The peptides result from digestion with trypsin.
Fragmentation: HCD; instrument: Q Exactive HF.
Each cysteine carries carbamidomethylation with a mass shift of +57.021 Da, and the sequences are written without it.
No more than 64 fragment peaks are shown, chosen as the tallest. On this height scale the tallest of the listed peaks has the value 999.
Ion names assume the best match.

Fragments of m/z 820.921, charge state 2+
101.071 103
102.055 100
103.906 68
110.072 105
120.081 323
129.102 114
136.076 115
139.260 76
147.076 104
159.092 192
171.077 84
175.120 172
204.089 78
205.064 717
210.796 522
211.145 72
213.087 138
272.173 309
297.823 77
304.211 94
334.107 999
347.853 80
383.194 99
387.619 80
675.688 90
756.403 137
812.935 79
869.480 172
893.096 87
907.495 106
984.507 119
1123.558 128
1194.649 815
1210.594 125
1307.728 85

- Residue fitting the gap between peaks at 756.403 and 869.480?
  With a residue mass of 113.084, leucine or isoleucine (L/I) matches the gap of 113.077.

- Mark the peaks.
  175.120 (y1+) | 272.173 (y2+) | 756.403 (y6+) | 869.480 (y7+) | 984.507 (y8+) | 1194.649 (y10+) | 1307.728 (y11+) | 205.064 (b2+) | 334.107 (b3+) | 383.194 (b4-CH4SO+) | 211.145 (int LP) | 101.071 (imm Q) | 102.055 (imm E)

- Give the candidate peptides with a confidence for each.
  - M(ox)GELPLDINIQEPR | confident

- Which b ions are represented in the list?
  b2 and b3.

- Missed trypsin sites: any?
  None present.

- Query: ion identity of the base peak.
  That peak, m/z 334.107, is b3+: the first 3 residues (MGE), charge 1+.

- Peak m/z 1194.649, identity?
  mz=1194.649; ion=y10+; description=the last 10 residues (PLDINIQEPR), charge 1+